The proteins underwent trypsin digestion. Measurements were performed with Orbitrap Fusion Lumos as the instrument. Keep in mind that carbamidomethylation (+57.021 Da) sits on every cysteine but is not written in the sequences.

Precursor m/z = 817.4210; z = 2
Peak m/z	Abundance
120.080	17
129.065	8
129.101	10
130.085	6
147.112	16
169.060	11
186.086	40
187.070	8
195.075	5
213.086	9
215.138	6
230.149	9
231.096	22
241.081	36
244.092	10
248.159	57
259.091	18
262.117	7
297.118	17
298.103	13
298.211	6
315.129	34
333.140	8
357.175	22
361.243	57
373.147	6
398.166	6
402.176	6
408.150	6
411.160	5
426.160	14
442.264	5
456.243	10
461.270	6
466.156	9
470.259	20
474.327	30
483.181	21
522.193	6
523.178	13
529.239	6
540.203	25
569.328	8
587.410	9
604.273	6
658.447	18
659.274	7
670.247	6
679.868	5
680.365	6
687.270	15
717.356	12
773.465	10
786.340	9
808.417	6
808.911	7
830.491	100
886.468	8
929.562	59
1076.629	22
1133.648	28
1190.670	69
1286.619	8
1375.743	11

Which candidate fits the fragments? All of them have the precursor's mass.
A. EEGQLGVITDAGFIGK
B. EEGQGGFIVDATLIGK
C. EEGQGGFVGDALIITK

C = EEGQGGFVGDALIITK. In terms of matched b and y ions, the counts are 5 for A, 7 for B and 14 for C.

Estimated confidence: 99%
Peak annotations: 147.112: y(1), 248.159: y(2), 361.243: y(3), 474.327: y(4), 587.410: y(5), 658.447: y(6), 773.465: y(7), 830.491: y(8), 929.562: y(9), 1076.629: y(10), 1133.648: y(11), 1190.670: y(12), 1375.743: y(14), 259.091: b(2), 129.101: y(1)-H2O, 130.085: y(1)-NH3, 230.149: y(2)-H2O, 679.868: y(14)-NH3++, 241.081: b(2)-H2O, 298.103: b(3)-H2O, 426.160: b(4)-H2O, 483.181: b(5)-H2O, 540.203: b(6)-H2O, 687.270: b(7)-H2O, 786.340: b(8)-H2O, 231.096: a(2), 808.417: parent-H2O++, 808.911: parent-NH3++, 169.060: int EG-H2O, 186.086: int GQ, 187.070: int EG, 215.138: int IT, 244.092: int GDA, 262.117: int GGF, 297.118: int EGQ-H2O, 298.211: int ALI, 315.129: int EGQ, 357.175: int GDAL, 120.080: F immonium, 680.365: y(14)-NH3++ M+1